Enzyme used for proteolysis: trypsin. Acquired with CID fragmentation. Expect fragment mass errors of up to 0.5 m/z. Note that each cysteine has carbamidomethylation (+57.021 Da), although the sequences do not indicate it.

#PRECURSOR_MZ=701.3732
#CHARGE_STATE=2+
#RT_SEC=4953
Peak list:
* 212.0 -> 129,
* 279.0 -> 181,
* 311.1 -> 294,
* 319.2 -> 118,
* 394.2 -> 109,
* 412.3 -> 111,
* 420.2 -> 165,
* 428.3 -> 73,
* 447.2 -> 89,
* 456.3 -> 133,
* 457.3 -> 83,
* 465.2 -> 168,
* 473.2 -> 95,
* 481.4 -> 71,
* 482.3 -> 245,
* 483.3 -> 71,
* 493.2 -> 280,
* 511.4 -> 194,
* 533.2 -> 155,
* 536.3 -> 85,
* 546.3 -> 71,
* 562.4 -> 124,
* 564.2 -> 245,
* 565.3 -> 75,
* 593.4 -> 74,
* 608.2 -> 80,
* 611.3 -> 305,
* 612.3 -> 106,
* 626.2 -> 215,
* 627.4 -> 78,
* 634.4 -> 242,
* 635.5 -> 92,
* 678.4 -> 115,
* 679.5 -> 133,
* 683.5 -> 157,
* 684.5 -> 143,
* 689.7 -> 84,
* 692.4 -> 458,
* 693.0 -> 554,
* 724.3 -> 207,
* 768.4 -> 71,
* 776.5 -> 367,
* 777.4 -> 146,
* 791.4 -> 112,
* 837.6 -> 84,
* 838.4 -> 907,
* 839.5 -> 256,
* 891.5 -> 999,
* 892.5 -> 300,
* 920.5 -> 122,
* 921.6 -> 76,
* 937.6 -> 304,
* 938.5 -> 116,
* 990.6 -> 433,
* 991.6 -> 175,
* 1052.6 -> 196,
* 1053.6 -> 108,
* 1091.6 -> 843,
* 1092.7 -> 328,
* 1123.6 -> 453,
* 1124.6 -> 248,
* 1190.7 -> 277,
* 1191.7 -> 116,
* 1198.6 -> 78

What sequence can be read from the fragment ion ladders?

For precursor m/z 701.3732 and charge 2+: neutral mass 1400.732 Da.

Series: y; read from: C-terminus; start: water plus a proton (19.018):
y? 420.2: +401.2 = a gap (residues unknown)
y? 533.2: +113.0 = L/I
y? 634.4: +101.2 = T
y? 776.5: +142.1 = a mass that would fit A + A
y? 891.5: +115.0 = D
y? 990.6: +99.1 = V
y? 1091.6: +101.0 = T
y? 1190.7: +99.1 = V
MH+ exceeds the last y ion by 211.0, corresponding to a gap consistent with N + P

Stepping through the b ions from the N-terminus, beginning from a proton (1.007):
b2 212.0: +211.0 = a gap consistent with N + P
b3 311.1: +99.1 = V
b4 412.3: +101.2 = T
b5 511.4: +99.1 = V
b6 626.2: +114.8 = D
b8 768.4: +142.2 = a mass that would fit A + A

These singly charged ions give only part of the sequence: <211.0>VTVD<142.2>TL<401.2>. L = Leu or Ile.

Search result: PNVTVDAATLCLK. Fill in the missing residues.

211.0 = PN (calculated 211.096)
142.2 = AA (calculated 142.074)
401.2 = C(cam)LK (calculated 401.210)
Whole peptide: calculated 1400.733 Da, measured 1400.732.

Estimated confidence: 0.99
Peak annotations: 212.0: b2, 311.1: b3, 394.2: b4-H2O, 412.3: b4, 420.2: y3, 493.2: b5-H2O, 511.4: b5, 533.2: y4, 546.3: y10++, 608.2: b6-H2O, 626.2: b6, 627.4: b6 isotope, 634.4: y5, 635.5: y5 isotope, 692.4: precursor-H2O++, 768.4: b8, 776.5: y7, 777.4: y7 isotope, 891.5: y8, 892.5: y8 isotope, 990.6: y9, 991.6: y9 isotope, 1091.6: y10, 1092.7: y10 isotope, 1190.7: y11, 1191.7: y11 isotope